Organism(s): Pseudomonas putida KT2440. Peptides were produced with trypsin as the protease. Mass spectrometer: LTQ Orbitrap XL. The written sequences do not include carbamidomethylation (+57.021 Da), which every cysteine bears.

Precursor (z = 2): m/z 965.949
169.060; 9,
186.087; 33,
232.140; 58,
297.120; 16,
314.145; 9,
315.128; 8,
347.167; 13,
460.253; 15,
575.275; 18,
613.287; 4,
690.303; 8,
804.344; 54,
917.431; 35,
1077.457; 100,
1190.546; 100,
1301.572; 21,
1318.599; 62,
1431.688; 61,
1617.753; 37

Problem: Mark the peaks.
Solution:
y2 +GR 232.140
y3 +D 347.167
y4 +L 460.253
y5 +D 575.275
y6 +D 690.303
y7 +N 804.344
y8 +I 917.431
y9 +C 1077.457
y10 +L 1190.546
y11 +Q 1318.599
y12 +L 1431.688
y14 +GE 1617.753
b2 +GQ 186.087
b3 +Q 314.145
b6 +GEL 613.287
y11-NH3 1301.572
b2-NH3 169.060
b3-NH3 297.120
internal-QGE 315.128

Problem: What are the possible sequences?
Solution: GQQGELQLCINDDLDGR
Probability: 99%

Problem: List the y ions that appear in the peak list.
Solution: y2, y3, y4, y5, y6, y7, y8, y9, y10, y11, y12 and y14.

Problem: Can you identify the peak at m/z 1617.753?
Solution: At m/z 1617.753: y14, corresponding to the last 14 residues (GELQLCINDDLDGR), charge 1+.